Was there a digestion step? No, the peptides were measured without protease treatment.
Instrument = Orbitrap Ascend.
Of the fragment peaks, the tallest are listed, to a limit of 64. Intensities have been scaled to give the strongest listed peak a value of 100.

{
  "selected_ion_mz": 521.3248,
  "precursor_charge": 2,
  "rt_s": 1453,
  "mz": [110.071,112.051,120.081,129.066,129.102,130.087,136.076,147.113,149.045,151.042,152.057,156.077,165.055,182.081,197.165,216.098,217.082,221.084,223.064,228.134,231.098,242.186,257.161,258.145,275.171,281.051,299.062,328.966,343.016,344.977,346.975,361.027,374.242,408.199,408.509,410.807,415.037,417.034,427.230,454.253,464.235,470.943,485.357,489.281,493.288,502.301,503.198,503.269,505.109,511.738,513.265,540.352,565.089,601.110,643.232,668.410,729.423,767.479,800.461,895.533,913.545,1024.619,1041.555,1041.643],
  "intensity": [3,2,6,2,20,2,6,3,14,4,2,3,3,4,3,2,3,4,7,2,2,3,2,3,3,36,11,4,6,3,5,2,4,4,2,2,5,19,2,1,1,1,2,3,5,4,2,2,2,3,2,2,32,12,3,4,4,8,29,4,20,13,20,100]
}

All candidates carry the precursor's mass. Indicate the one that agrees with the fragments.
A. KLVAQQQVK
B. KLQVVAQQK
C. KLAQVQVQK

KLAQVQVQK, listed as C.

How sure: almost certain
Annotation: 129.102 y1-H2O; 130.087 y1-NH3; 147.113 y1; 242.186 b2; 257.161 y2-H2O; 258.145 y2-NH3; 275.171 y2; 374.242 y3; 502.301 y4; 540.352 b5; 668.410 b6; 729.423 y6; 767.479 b7; 800.461 y7; 895.533 b8; 913.545 y8; 1041.643 p